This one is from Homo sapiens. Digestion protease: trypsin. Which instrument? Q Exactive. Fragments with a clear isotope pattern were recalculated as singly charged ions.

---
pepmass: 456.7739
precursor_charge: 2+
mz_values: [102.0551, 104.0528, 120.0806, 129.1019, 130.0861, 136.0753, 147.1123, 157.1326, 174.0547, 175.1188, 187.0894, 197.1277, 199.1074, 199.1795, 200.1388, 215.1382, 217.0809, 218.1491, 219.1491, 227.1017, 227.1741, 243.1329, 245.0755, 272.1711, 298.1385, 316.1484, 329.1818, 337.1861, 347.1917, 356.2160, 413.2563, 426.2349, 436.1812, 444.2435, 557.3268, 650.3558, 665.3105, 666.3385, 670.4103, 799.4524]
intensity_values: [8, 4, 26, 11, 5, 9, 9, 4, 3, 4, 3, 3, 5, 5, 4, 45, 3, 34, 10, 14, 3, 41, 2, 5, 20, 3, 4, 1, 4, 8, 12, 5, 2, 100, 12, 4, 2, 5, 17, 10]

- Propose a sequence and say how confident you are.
  LELIPEAK - 0.99

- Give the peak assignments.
  102.0551  imm(E)
129.1019  y1-H2O
130.0861  y1-NH3
147.1123  y1
199.1074  internal PE-CO
199.1795  internal LI-CO
200.1388  y2-H2O
215.1382  a2
218.1491  y2
227.1017  internal PE
227.1741  internal LI
243.1329  b2
298.1385  internal PEA
329.1818  y3-H2O
347.1917  y3
356.2160  b3
426.2349  y4-H2O
444.2435  y4
557.3268  y5
670.4103  y6
799.4524  y7